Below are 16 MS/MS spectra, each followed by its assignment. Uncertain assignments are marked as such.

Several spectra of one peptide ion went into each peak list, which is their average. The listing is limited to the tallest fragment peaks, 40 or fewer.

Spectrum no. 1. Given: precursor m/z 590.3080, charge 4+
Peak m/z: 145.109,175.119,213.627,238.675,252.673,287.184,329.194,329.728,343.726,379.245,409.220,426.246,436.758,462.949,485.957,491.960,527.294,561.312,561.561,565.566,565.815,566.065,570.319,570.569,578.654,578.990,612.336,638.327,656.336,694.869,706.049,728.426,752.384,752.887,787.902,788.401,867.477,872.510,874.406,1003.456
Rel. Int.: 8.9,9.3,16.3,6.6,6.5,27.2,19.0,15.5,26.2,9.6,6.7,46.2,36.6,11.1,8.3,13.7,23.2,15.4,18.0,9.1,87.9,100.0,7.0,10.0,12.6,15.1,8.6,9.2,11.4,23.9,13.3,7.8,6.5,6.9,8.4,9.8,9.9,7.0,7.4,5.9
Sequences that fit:
1. [iTRAQ4plex]-SK[iTRAQ4plex]S[Phospho]LADIK[iTRAQ4plex]ESMETPPGR [leaning, 65%]
2. [iTRAQ4plex]-S[Phospho]K[iTRAQ4plex]SLADIK[iTRAQ4plex]ESMETPPGR [doubtful, 30%]
Positional isomers that this scan does not fully resolve.
Protein: Calmodulin-regulated spectrin-associated protein 2 (Camsap2, Q8C1B1)
Fragment ions for the first candidate: cleaved tag at 145.11 | y1 at 175.12 | y4^2+ at 213.63 | b2^2+ at 252.67 | b3-H3PO4^2+ at 287.18 | y3 at 329.19 | b4-H3PO4^2+ at 343.73 | b5-H3PO4^2+ at 379.25 | y4-NH3 at 409.22 | y4 at 426.25 | b6-H3PO4^2+ at 436.76 | y5 at 527.29 | p-H3PO4^4+ at 565.82 | p-H3PO4^4+ M+1 at 566.07 | y10^2+ at 638.33 | y6 at 656.34 | y11^2+ at 694.87 | y12^2+ at 752.38 | y12^2+ M+1 at 752.89 | y13^2+ at 787.90 | y13^2+ M+1 at 788.40 | b12-H3PO4^2+ at 867.48 | b6-H3PO4 at 872.51 | y8 at 874.41 | y9 at 1003.46

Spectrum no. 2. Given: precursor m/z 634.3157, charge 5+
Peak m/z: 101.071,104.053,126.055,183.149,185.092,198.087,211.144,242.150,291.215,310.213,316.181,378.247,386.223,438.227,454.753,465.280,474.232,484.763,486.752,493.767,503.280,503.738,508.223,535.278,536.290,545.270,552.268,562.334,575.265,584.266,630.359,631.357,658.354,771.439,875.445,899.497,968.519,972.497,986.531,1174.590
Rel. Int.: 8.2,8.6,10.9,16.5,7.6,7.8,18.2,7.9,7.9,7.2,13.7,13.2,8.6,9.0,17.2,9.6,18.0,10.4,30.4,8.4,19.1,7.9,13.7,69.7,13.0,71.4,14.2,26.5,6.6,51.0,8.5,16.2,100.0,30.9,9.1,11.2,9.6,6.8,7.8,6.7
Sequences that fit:
1. [iTRAQ4plex]-EAEALLQSMGLTTDSPIVPPPM[Oxidation]S[Phospho]PSSK[iTRAQ4plex] [confident, 99%]
Theoretical neutral mass: 3166.5423 Da; Protein: Cytoplasmic dynein 1 intermediate chain 2 (Dync1i2, O88487)
Fragment ions: imm Q at 101.07 | imm M at 104.05 | int. PI-CO at 183.15 | int. SP at 185.09 | int. PI at 211.14 | int. LQ at 242.15 | y1 at 291.22 | int. PIV at 310.21 | y5-H3PO4^2+ at 316.18 | y2 at 378.25 | y7-H3PO4^2+ at 438.23 | y3 at 465.28 | b3 at 474.23 | y8-H3PO4^2+ at 486.75 | y9-H3PO4^2+ at 535.28 | b4 at 545.27 | y9-CH4SO^2+ at 552.27 | y4 at 562.33 | y9-H2O^2+ at 575.27 | y9^2+ at 584.27 | a5 at 630.36 | y5-H3PO4 at 631.36 | b5 at 658.35 | b6 at 771.44 | y7-H3PO4 at 875.45 | b7 at 899.50 | b8-H2O at 968.52 | y8-H3PO4 at 972.50 | b8 at 986.53 | b10 at 1174.59

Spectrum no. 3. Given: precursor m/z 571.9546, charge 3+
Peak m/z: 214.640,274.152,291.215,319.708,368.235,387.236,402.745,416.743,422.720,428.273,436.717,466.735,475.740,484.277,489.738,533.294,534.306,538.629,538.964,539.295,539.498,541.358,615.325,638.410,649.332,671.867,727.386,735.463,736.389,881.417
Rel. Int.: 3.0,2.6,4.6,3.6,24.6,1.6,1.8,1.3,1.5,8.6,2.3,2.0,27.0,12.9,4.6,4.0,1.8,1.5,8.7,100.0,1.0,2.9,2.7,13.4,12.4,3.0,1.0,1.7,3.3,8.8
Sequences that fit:
1. [iTRAQ4plex]-ELFDYS[Phospho]PPLHK[iTRAQ4plex] [confident, 99%]
Theoretical neutral mass: 1712.8419 Da; Protein: Bcl-2-associated transcription factor 1 (Bclaf1, Q8K019)
Fragment ions: y2^2+ at 214.64 | b1 at 274.15 | y1 at 291.22 | y4^2+ at 319.71 | y5^2+ at 368.24 | b2 at 387.24 | y6-H3PO4^2+ at 402.75 | y2 at 428.27 | y7-H3PO4^2+ at 484.28 | b3 at 534.31 | p-H3PO4^3+ at 539.30 | y3 at 541.36 | y9-H3PO4^2+ at 615.33 | y4 at 638.41 | b4 at 649.33 | y10-H3PO4^2+ at 671.87 | y5 at 735.46 | b6-H3PO4 at 881.42

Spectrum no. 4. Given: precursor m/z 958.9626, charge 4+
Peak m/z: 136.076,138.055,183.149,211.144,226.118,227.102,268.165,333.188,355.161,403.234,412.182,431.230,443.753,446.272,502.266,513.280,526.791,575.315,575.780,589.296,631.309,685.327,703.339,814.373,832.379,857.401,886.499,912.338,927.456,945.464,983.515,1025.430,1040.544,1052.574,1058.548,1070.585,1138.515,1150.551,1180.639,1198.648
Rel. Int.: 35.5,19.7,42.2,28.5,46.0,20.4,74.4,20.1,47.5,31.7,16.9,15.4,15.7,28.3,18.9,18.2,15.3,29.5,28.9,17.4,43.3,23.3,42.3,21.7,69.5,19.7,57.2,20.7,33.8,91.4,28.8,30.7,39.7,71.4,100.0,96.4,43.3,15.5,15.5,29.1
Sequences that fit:
1. [iTRAQ4plex]-EGSLGDELLPLGYAEPEPQEGASAGAPS[Phospho]PTLELASR [fairly confident, 90%]
Theoretical neutral mass: 3831.8214 Da; Protein: BTB/POZ domain-containing protein KCTD12 (Kctd12, Q6WVG3)
Fragment ions: imm Y at 136.08 | int. LP-CO at 183.15 | int. LP at 211.14 | int. PQ at 226.12 | int. EP at 227.10 | int. PLG at 268.17 | y3 at 333.19 | int. EPQ at 355.16 | int. PQEG at 412.18 | int. PLGY at 431.23 | y8^2+ at 443.75 | y4 at 446.27 | int. PLGYA at 502.27 | b4-H2O at 513.28 | y10-H3PO4^2+ at 526.79 | y5 at 575.32 | y10^2+ at 575.78 | int. PLGYAE at 631.31 | b6-H2O at 685.33 | b6 at 703.34 | b7-H2O at 814.37 | b7 at 832.38 | y8 at 886.50 | b8-H2O at 927.46 | b8 at 945.46 | b9-H2O at 1040.54 | y10-H3PO4 at 1052.57 | b9 at 1058.55 | y10 at 1150.55 | y12-H3PO4 at 1180.64

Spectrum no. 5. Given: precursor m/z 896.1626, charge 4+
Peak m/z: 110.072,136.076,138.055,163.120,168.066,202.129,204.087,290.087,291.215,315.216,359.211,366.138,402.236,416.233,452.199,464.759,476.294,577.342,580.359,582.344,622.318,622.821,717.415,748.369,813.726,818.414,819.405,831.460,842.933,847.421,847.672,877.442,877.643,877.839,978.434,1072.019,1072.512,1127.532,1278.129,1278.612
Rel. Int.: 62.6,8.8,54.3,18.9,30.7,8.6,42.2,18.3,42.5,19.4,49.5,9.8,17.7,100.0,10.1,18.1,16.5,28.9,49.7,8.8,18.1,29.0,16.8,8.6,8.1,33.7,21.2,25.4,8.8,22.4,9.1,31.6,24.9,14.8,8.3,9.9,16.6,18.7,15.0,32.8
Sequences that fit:
1. [iTRAQ4plex]-GLPPAHNPWEPK[iTRAQ4plex]PDWAC[Carbamidomethyl]SGS[Phospho]LGS[Phospho]DTGQK[iTRAQ4plex] [tentative, 45%]
2. [iTRAQ4plex]-GLPPAHNPWEPK[iTRAQ4plex]PDWAC[Carbamidomethyl]S[Phospho]GSLGS[Phospho]DTGQK[iTRAQ4plex] [tentative, 40%]
Positional isomers that this scan does not fully resolve.
Protein: Na(+)/H(+) exchange regulatory cofactor NHE-RF2 (Nherf2, Q9JHL1)
Fragment ions for the first candidate: imm H at 110.07 | b1 at 202.13 | y1 at 291.22 | b2 at 315.22 | b6^2+ at 359.21 | b7^2+ at 416.23 | b8^2+ at 464.76 | y3 at 476.29 | y4 at 577.34 | b5 at 580.36 | int. PK[iTRAQ4plex]PD at 582.34 | b10^2+ at 622.32 | b6 at 717.42 | y7-H3PO4 at 818.41 | y7-H3PO4 M+1 at 819.41 | b7 at 831.46

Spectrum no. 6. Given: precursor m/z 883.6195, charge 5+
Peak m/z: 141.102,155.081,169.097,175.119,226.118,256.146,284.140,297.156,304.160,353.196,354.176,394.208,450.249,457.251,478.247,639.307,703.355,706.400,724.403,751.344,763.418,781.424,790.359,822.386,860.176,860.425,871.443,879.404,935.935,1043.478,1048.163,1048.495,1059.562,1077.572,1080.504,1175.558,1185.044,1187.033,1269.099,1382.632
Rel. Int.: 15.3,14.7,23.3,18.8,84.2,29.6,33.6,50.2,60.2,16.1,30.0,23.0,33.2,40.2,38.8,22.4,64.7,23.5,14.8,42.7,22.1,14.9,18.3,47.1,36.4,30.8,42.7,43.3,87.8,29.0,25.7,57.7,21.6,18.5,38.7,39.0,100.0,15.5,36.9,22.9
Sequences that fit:
1. [iTRAQ4plex]-GVSS[Phospho]PVAGPAQPPPWPQPAPWSQPAFYDSSEQIASRDER [leaning, 70%]
2. [iTRAQ4plex]-GVS[Phospho]SPVAGPAQPPPWPQPAPWSQPAFYDSSEQIASRDER [doubtful, 15%]
Positional isomers that this scan does not fully resolve.
Protein: Synaptopodin-2 (Synpo2, Q91YE8)
Fragment ions for the first candidate: int. PA-CO at 141.10 | int. GP at 155.08 | int. PA at 169.10 | y1 at 175.12 | int. QP at 226.12 | int. PW-CO at 256.15 | int. PW at 284.14 | int. PAQ at 297.16 | y2 at 304.16 | int. GPAQ at 354.18 | int. PAQP at 394.21 | b4-H3PO4 at 457.25 | int. PPPW at 478.25 | y11^2+ at 639.31 | int. PPPWPQ at 703.36 | b7-H3PO4 at 724.40 | b6 at 751.34 | b8-H3PO4 at 781.42 | y20^3+ at 790.36 | b7 at 822.39 | b8 at 879.40 | y16^2+ at 935.94 | y18^2+ at 1043.48 | y27^3+ at 1048.16 | y27^3+ M+1 at 1048.50 | b11-H3PO4 at 1077.57 | y28^3+ at 1080.50 | b11 at 1175.56 | y20^2+ at 1185.04 | y22^2+ at 1269.10

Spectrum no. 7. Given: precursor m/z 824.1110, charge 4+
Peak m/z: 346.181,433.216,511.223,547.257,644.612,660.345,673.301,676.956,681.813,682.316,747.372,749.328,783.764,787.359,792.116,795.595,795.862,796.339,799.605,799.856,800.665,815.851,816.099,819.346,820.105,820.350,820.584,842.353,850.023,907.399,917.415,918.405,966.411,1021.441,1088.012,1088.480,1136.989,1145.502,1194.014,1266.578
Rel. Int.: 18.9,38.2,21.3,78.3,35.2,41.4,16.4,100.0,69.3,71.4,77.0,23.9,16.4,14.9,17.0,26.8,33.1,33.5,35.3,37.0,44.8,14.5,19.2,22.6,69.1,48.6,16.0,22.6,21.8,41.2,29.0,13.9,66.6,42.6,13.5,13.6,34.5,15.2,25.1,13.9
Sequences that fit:
1. [iTRAQ4plex]-LNLS[Phospho]HSETNVC[Carbamidomethyl]AHDEPPFNC[Carbamidomethyl]SLNSGNR [tentative, 55%]
2. [iTRAQ4plex]-LNLSHS[Phospho]ETNVC[Carbamidomethyl]AHDEPPFNC[Carbamidomethyl]SLNSGNR [doubtful, 30%]
Positional isomers that this scan does not fully resolve.
Protein: Inactive tyrosine-protein kinase PRAG1 (Prag1, Q571I4)
Fragment ions for the first candidate: y3 at 346.18 | y4 at 433.22 | y9^2+ at 511.22 | y5 at 547.26 | b15^3+ at 644.61 | y6 at 660.35 | y12-NH3^2+ at 673.30 | b16^3+ at 676.96 | y12^2+ at 681.81 | y12^2+ M+1 at 682.32 | y7 at 747.37 | b19^3+ at 796.34 | p-H3PO4^4+ at 799.61 | p-H3PO4^4+ M+1 at 799.86 | y8 at 907.40 | b15-H3PO4^2+ at 917.42 | b15^2+ at 966.41 | y9 at 1021.44 | b18-H3PO4^2+ at 1088.01 | b8-H2O at 1088.48 | b18^2+ at 1136.99 | b19^2+ at 1194.01

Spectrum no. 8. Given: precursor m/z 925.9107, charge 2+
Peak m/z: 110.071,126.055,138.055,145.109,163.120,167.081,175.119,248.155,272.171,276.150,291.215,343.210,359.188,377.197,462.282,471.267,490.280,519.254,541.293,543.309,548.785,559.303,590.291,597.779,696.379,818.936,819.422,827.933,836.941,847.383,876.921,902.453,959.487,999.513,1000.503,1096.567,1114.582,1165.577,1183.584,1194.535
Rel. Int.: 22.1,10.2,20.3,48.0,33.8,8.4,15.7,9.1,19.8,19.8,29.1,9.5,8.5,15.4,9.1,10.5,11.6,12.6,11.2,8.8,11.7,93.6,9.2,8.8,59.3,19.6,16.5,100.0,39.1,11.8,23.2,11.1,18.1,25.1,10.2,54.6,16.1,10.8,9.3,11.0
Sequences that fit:
1. [iTRAQ4plex]-MTLS[Phospho]PPHS[Phospho]PQGAAPR [confident, 99%]
Theoretical neutral mass: 1849.8069 Da
Fragment ions: imm H at 110.07 | cleaved tag at 145.11 | y1 at 175.12 | a1 at 248.16 | y2 at 272.17 | b1 at 276.15 | y3 at 343.21 | b2-H2O at 359.19 | b2 at 377.20 | a3 at 462.28 | y5 at 471.27 | b3 at 490.28 | y11-H3PO4^2+ at 548.79 | b4-H3PO4 at 559.30 | y11^2+ at 597.78 | y7 at 696.38 | p-H3PO4^2+ at 876.92 | y9-H3PO4 at 902.45 | y10-H3PO4 at 999.51 | y10-H3PO4 M+1 at 1000.50 | y11-H3PO4 at 1096.57 | y11 at 1194.54

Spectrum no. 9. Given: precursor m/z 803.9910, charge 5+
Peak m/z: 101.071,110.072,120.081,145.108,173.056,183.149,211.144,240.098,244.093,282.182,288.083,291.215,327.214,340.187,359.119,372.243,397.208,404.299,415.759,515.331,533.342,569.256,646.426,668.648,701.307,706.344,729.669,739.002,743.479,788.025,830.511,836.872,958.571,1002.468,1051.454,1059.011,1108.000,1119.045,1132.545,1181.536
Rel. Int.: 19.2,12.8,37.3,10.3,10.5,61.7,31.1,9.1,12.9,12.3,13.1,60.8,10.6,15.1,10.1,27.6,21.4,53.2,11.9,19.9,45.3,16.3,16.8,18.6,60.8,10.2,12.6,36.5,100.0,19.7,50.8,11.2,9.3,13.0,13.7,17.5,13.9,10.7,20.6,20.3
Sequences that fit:
1. [iTRAQ4plex]-LS[Phospho]WGYGEHNGPIHWNELFPIADGDQQSPIEIK[iTRAQ4plex] [fairly confident, 90%]
Theoretical neutral mass: 4014.9186 Da; Protein: Carbonic anhydrase 13 (Ca13, Q9D6N1)
Fragment ions: imm Q at 101.07 | imm H at 110.07 | imm F at 120.08 | cleaved tag at 145.11 | int. DG at 173.06 | int. PI-CO at 183.15 | int. PI at 211.14 | int. NE at 244.09 | int. PIA at 282.18 | int. DGD at 288.08 | y1 at 291.22 | b2-H3PO4 at 327.21 | int. PIE at 340.19 | int. ADGD at 359.12 | y5^2+ at 372.24 | int. PIAD at 397.21 | y2 at 404.30 | y6^2+ at 415.76 | y3-H2O at 515.33 | y3 at 533.34 | int. PIADGD at 569.26 | y4 at 646.43 | b16^3+ at 701.31 | b17^3+ at 739.00 | y5 at 743.48 | b18^3+ at 788.03 | y6 at 830.51 | b13^2+ at 836.87 | y7 at 958.57 | b16-H3PO4^2+ at 1002.47 | b16^2+ at 1051.45 | b17-H3PO4^2+ at 1059.01 | b17^2+ at 1108.00 | b18-H3PO4^2+ at 1132.55 | b18^2+ at 1181.54

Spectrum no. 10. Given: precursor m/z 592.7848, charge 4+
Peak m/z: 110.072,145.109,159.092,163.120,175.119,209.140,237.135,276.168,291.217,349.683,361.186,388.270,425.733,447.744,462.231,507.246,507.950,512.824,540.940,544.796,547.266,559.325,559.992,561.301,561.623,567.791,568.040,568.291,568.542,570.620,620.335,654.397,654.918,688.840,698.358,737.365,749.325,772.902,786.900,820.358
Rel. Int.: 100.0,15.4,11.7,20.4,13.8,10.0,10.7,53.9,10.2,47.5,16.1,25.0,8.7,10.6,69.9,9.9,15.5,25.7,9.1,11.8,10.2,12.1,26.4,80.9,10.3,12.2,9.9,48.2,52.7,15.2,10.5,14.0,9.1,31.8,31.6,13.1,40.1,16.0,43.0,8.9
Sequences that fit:
1. [iTRAQ4plex]-SEWSDASQK[iTRAQ4plex]S[Phospho]PVHVGETR [leaning, 80%]
2. [iTRAQ4plex]-SEWSDAS[Phospho]QK[iTRAQ4plex]SPVHVGETR [doubtful, 15%]
Positional isomers that this scan does not fully resolve.
Protein: Transcription intermediary factor 1-alpha (Trim24, Q64127)
Fragment ions for the first candidate: imm H at 110.07 | cleaved tag at 145.11 | imm W at 159.09 | y1 at 175.12 | int. VH-CO at 209.14 | int. VH at 237.14 | y2 at 276.17 | y6^2+ at 349.68 | b2 at 361.19 | y8^2+ at 447.74 | y4 at 462.23 | b3 at 547.27 | int. ASQK[iTRAQ4plex] at 559.33 | y5 at 561.30 | p-H3PO4^4+ at 568.29 | p-H3PO4^4+ M+1 at 568.54 | b10-H3PO4^2+ at 688.84 | y6 at 698.36 | b11-H3PO4^2+ at 737.37 | b5 at 749.33 | b12-H3PO4^2+ at 786.90 | b6 at 820.36

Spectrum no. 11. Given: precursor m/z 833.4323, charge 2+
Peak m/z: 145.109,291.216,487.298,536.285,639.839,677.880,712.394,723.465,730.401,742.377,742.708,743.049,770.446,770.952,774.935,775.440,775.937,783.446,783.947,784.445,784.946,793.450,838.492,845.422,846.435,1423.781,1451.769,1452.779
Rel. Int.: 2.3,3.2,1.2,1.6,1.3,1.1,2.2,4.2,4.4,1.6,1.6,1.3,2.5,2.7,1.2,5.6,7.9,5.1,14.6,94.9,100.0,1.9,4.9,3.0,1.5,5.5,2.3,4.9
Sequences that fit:
1. [iTRAQ4plex]-S[Phospho]K[iTRAQ4plex]EDDRYLK[iTRAQ4plex] [confident, 99%]
Theoretical neutral mass: 1664.8500 Da; Protein: Osteopontin (Spp1, P10923)
Fragment ions: cleaved tag at 145.11 | y1 at 291.22 | y8^2+ at 677.88 | y4 at 723.47 | b4-H3PO4 at 730.40 | p-H3PO4^2+ at 784.45 | p-H3PO4^2+ M+1 at 784.95 | y5 at 838.49 | b5-H3PO4 at 845.42 | b5-H3PO4 M+1 at 846.44

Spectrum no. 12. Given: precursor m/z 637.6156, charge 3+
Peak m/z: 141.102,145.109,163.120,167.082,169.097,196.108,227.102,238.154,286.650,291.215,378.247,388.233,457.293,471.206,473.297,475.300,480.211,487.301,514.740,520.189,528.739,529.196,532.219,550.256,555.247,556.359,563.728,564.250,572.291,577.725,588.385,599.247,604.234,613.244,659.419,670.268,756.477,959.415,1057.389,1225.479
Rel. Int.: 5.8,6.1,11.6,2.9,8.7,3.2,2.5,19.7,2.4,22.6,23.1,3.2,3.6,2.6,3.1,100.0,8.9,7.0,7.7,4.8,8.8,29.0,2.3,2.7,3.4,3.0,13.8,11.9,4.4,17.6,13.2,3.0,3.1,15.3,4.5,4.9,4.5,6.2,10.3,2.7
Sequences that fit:
1. [iTRAQ4plex]-RSS[Phospho]DTC[Carbamidomethyl]GS[Phospho]PALPSK[iTRAQ4plex] [tentative, 55%]
2. [iTRAQ4plex]-RS[Phospho]SDTC[Carbamidomethyl]GS[Phospho]PALPSK[iTRAQ4plex] [doubtful, 35%]
Positional isomers that this scan does not fully resolve.
Protein: Amyloid beta A4 precursor protein-binding family B member 1-interacting protein (Apbb1ip, Q8R5A3)
Fragment ions for the first candidate: int. PA-CO at 141.10 | cleaved tag at 145.11 | int. PA at 169.10 | y3^2+ at 238.15 | b4-H3PO4^2+ at 286.65 | y1 at 291.22 | y2 at 378.25 | y3-H2O at 457.29 | y3 at 475.30 | b8-H3PO4^2+ at 529.20 | b3 at 555.25 | b4-H3PO4 at 572.29 | b9-H3PO4^2+ at 577.73 | y4 at 588.39 | b10-H3PO4^2+ at 613.24 | y5 at 659.42 | b4 at 670.27 | y6 at 756.48 | b8-H3PO4 at 1057.39 | b10-H3PO4 at 1225.48

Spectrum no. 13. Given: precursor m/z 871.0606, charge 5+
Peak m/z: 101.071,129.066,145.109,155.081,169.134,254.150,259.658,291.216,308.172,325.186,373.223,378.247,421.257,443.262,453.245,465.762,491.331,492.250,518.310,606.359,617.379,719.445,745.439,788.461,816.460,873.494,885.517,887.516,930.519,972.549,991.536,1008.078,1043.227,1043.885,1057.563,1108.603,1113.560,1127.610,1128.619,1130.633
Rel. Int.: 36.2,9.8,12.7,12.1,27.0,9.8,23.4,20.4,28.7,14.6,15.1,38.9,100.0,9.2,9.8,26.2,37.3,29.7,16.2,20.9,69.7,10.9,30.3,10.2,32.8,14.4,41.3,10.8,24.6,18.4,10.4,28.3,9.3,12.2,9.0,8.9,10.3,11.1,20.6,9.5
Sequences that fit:
1. [iTRAQ4plex]-YIPVQQGPVGVNVTYGGDHIPK[iTRAQ4plex]SPFSVGVSPS[Phospho]LDLSK[iTRAQ4plex] [fairly confident, 90%]
Theoretical neutral mass: 4350.2667 Da; Protein: Filamin-A (Flna, Q8BTM8)
Fragment ions: imm Q at 101.07 | cleaved tag at 145.11 | int. GP at 155.08 | int. GPV at 254.15 | y1 at 291.22 | b1 at 308.17 | int. PVQ at 325.19 | y2 at 378.25 | b2 at 421.26 | y7-H3PO4^2+ at 443.26 | int. PVQQ at 453.25 | y3 at 491.33 | y7^2+ at 492.25 | b3 at 518.31 | y4 at 606.36 | b4 at 617.38 | y5 at 719.45 | b5 at 745.44 | y6-H3PO4 at 788.46 | b6 at 873.49 | y7-H3PO4 at 885.52 | b7 at 930.52 | y8-H3PO4 at 972.55 | y17-H3PO4^2+ at 1008.08

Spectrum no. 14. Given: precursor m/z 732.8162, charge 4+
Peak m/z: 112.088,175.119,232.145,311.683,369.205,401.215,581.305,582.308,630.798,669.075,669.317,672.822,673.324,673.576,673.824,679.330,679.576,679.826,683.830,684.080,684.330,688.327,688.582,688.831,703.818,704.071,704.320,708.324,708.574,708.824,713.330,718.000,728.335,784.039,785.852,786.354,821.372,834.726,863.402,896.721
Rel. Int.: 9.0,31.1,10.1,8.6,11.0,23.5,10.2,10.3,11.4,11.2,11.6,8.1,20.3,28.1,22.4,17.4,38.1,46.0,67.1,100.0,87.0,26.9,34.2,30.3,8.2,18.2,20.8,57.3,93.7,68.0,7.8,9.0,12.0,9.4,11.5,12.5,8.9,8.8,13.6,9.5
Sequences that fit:
1. [iTRAQ4plex]-SHPRPAEEYEDDAERRS[Phospho]PT[Phospho]PER [fairly confident, 90%]
Theoretical neutral mass: 2927.2358 Da; Protein: Titin (Ttn, A2ASS6)
Fragment ions: imm R-NH3 at 112.09 | y1 at 175.12 | b1 at 232.15 | b4^2+ at 311.68 | b2 at 369.21 | y3 at 401.22 | y5-H3PO4 at 581.31 | y10-H3PO4^2+ at 630.80 | y11-H3PO4^2+ at 688.33 | y11-H3PO4^2+ M+1 at 688.83 | p-H3PO4^4+ at 708.32 | p-H3PO4^4+ M+1 at 708.57 | p-H3PO4^4+ M+2 at 708.82 | b11^2+ at 728.34 | b12^2+ at 785.85 | b12^2+ M+1 at 786.35 | b13^2+ at 821.37

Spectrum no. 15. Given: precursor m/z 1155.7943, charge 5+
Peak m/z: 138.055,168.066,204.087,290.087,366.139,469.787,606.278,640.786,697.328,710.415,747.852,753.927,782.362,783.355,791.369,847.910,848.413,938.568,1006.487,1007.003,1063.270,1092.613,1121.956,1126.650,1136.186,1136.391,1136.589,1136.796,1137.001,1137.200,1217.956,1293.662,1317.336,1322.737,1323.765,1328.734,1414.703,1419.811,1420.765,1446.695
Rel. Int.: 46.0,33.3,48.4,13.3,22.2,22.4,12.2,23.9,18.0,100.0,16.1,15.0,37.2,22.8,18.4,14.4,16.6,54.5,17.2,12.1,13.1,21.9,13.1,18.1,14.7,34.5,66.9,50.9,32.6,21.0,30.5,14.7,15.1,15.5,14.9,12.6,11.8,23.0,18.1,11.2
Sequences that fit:
1. [iTRAQ4plex]-RS[Phospho]SLDAEIDSLTSILADLEC[Carbamidomethyl]SSPYK[iTRAQ4plex]PRPPQGSASSIASPPVSTPVTGHK[iTRAQ4plex]R [doubtful, 30%]
2. [iTRAQ4plex]-RSS[Phospho]LDAEIDSLTSILADLEC[Carbamidomethyl]SSPYK[iTRAQ4plex]PRPPQGSASSIASPPVSTPVTGHK[iTRAQ4plex]R [doubtful, 25%]
Positional isomers that this scan does not fully resolve.
Fragment ions for the first candidate: y7^2+ at 469.79 | b9^2+ at 606.28 | b10-H2O^2+ at 640.79 | b11-H2O^2+ at 697.33 | y12^2+ at 710.42 | b12-H2O^2+ at 747.85 | y13^2+ at 753.93 | b5 at 783.36 | b13-H2O^2+ at 791.37 | b14-H2O^2+ at 847.91 | b14-NH3^2+ at 848.41 | y7 at 938.57 | b17^2+ at 1006.49 | b17^2+ M+1 at 1007.00 | y28^3+ at 1063.27 | y9 at 1126.65 | p-H3PO4^5+ at 1136.19 | p-H3PO4^5+ M+1 at 1136.39 | p-H3PO4^5+ M+2 at 1136.59 | p-H3PO4^5+ M+3 at 1136.80 | y34^3+ at 1293.66 | y35^3+ at 1317.34 | b12-H3PO4 at 1414.70 | y12 at 1419.81

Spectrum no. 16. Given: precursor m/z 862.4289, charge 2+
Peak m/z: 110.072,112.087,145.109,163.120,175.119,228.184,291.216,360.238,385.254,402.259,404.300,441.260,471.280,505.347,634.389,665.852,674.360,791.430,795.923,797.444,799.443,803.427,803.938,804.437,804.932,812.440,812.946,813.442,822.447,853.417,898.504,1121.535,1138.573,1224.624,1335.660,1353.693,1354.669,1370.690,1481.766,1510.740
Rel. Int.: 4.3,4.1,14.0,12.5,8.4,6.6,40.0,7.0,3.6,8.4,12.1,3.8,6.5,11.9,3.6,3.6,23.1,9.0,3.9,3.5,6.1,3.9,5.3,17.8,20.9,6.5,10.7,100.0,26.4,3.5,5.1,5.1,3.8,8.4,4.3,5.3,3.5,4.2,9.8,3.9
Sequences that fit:
1. [iTRAQ4plex]-TRS[Phospho]QETYETLK[iTRAQ4plex] [confident, 98%]
Theoretical neutral mass: 1722.8433 Da; Protein: High affinity immunoglobulin epsilon receptor subunit gamma (Fcer1g, P20491)
Fragment ions: imm R-NH3 at 112.09 | cleaved tag at 145.11 | y1 at 291.22 | b2 at 402.26 | y2 at 404.30 | b3-H3PO4 at 471.28 | y3 at 505.35 | y4 at 634.39 | y5 at 797.44 | p-H3PO4^2+ at 813.44 | p-H2O^2+ at 853.42 | y6 at 898.50 | b8-H3PO4 at 1121.54 | y8-NH3 at 1138.57 | y9-H3PO4 at 1224.62 | b10-H3PO4 at 1335.66

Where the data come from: Origin (species): Mus musculus. MS/MS fragmentation: HCD.